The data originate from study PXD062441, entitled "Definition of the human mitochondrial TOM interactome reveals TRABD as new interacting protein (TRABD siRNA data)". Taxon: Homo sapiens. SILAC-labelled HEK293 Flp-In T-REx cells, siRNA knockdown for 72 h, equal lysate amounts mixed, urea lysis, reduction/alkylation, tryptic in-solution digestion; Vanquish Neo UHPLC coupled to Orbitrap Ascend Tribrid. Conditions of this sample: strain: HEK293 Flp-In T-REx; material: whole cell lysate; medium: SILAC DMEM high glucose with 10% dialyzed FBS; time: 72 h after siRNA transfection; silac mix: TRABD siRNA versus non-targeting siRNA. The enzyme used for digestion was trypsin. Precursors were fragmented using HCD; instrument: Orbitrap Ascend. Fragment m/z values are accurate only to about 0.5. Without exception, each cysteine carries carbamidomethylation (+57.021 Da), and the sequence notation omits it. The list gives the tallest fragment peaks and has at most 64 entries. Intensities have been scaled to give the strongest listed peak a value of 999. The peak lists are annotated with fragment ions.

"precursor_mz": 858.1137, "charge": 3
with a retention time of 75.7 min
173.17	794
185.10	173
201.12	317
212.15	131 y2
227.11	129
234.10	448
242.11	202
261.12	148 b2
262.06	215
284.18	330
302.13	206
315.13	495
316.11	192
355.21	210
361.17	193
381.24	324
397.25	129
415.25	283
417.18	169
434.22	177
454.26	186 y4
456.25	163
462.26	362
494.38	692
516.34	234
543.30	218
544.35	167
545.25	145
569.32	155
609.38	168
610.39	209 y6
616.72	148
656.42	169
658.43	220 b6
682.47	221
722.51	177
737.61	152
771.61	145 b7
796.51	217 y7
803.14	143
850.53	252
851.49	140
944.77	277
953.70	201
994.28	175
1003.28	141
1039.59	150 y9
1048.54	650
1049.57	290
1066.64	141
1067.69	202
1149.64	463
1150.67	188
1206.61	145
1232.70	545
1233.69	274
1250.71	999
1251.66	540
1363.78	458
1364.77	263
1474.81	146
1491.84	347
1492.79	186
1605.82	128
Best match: IFVQGIIWDINSFDQWGVELGK(+8)
Estimated probability: 0.90
Error: -2.3 ppm
Share of listed intensity explained: 8%
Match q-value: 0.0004
Taxon: Homo sapiens
Measured neutral mass: 2571.319 Da
Stretches of unproven order: I1-F2, V3-I6, W8-F13, D14-Q15, G17-V18, E19-L20, G21-K22